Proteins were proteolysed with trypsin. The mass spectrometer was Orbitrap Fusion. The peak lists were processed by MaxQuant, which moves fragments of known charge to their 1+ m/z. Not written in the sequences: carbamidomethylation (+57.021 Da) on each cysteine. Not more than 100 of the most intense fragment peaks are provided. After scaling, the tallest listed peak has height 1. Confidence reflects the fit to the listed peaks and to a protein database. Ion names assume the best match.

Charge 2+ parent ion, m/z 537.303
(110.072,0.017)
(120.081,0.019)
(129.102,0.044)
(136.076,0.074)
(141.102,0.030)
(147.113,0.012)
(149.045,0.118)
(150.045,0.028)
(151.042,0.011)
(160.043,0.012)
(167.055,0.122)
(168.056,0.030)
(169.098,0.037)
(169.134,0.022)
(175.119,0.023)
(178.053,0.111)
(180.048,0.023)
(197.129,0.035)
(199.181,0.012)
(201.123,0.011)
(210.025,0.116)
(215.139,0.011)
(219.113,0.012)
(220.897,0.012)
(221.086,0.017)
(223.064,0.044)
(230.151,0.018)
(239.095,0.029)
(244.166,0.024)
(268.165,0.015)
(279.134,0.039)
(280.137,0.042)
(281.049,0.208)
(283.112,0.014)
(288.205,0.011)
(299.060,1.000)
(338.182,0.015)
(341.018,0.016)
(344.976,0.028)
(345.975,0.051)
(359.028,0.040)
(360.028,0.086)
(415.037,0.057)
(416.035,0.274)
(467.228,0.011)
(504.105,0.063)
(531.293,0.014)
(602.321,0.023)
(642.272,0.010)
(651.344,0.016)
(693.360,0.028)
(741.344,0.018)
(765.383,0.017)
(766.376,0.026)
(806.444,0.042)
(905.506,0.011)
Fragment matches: 147.113 y1, 244.166 y2, 693.360 y6, 806.444 y7, 905.506 y8, 169.098 b2, 268.165 b3, 129.102 y1-H2O, 338.182 y6-H2O(2+), 141.102 a2, 136.076 imm(Y)
Interpretation: APVLTYGQPK (90%)
Elemental formula: C50H80N12O14 | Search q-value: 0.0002 | Source protein: EF-hand domain-containing protein 1 (EFHC1, Q5JVL4) | Protein's organism: Homo sapiens